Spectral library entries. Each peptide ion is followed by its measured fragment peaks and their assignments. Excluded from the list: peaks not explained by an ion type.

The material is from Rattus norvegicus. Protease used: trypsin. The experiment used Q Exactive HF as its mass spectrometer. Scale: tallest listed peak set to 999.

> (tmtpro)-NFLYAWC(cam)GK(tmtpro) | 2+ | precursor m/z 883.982
120.081  106 (imm(F))
305.214  256 (tag ion)
419.257  529 (b1)
451.320  396 (y1)
508.341  461 (y2)
538.330  209 (a2)
566.325  699 (b2)
651.410  199 (a3)
679.410  946 (b3)
814.478  217 (a4)
842.473  947 (b4)
854.450  728 (y4)
913.510  967 (b5)
925.488  647 (y5)
1071.596  161 (a6)
1088.551  481 (y6)
1099.589  241 (b6)
1201.636  171 (y7)
1259.618  140 (b7)
1348.704  137 (y8)
1766.957  999 (prec)
Match confidence: 0.99

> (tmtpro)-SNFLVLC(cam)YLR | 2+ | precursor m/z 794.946
120.081  30 (imm(F))
136.076  41 (imm(Y))
175.119  127 (y1)
305.214  29 (tag ion)
392.246  32 (b1)
433.258  28 (y3-18)
506.290  35 (b2)
594.270  22 (y4-17)
611.295  29 (y4)
625.363  24 (a3)
653.358  90 (b3)
724.380  50 (y5)
766.440  170 (b4)
823.449  41 (y6)
865.510  133 (b5)
936.533  44 (y7)
978.594  74 (b6)
1083.603  49 (y8)
1138.624  30 (b7)
1180.619  22 (y9-17)
1197.645  68 (y9)
1588.883  999 (prec)
Match confidence: 0.99

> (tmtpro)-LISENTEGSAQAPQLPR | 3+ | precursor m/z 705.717
175.119  98 (y1)
200.103  73 (internal AQ)
226.119  124 (internal PQ)
255.145  76 (y2-17)
272.172  260 (y2)
339.202  93 (internal PQL)
385.256  70 (y3)
418.298  308 (b1)
531.383  487 (b2)
593.340  76 (y5-17)
600.404  128 (b3-18)
610.367  999 (y5)
618.414  280 (b3)
681.404  500 (y6)
729.447  109 (b4-18)
747.457  501 (b4)
792.436  105 (y7-17)
809.463  477 (y7)
861.500  384 (b5)
880.500  255 (y8)
944.537  288 (b6-18)
962.548  261 (b6)
967.532  170 (y9)
1024.554  594 (y10)
1073.573  131 (b7-18)
1091.591  102 (b7)
1130.592  81 (b8-18)
1153.596  159 (y11)
Match confidence: 0.99

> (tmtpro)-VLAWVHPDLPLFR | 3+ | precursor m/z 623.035
110.071  912 (imm(H))
120.081  92 (imm(F))
159.092  240 (imm(W))
175.119  109 (y1)
185.092  36 (internal PD-28)
213.087  67 (internal PD)
305.214  40 (tag ion)
326.171  36 (internal PDL)
376.288  33 (a1)
404.283  135 (b1)
515.297  68 (y4-17)
517.366  155 (b2)
532.324  153 (y4)
588.404  567 (b3)
645.407  652 (y5)
743.406  93 (y6-17)
746.488  145 (a4)
760.435  125 (y6)
774.483  543 (b4)
840.462  42 (y7-17)
845.554  49 (a5)
857.489  999 (y7)
873.551  353 (b5)
976.535  71 (y8-18)
994.546  298 (y8)
1010.609  50 (b6)
1093.615  83 (y9)
1222.688  57 (b8)
1279.694  64 (y10)
1335.775  38 (b9)
1350.731  48 (y11)
1463.815  42 (y12)
1867.087  140 (prec)
Match confidence: 0.99

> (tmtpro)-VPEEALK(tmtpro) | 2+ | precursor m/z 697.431
227.103  27 (internal PE)
305.214  197 (tag ion)
356.145  33 (internal PEE)
376.288  354 (a1)
404.283  801 (b1)
427.182  60 (internal PEEA)
451.320  227 (y1)
495.792  19 (y6^2)
540.266  30 (internal PEEAL)
564.404  110 (y2)
630.378  37 (b3)
635.441  121 (y3)
759.420  73 (b4)
764.483  96 (y4)
893.526  33 (y5)
943.543  68 (b6)
972.569  39 (y6-18)
990.579  999 (y6)
1393.854  587 (prec)
Match confidence: 0.99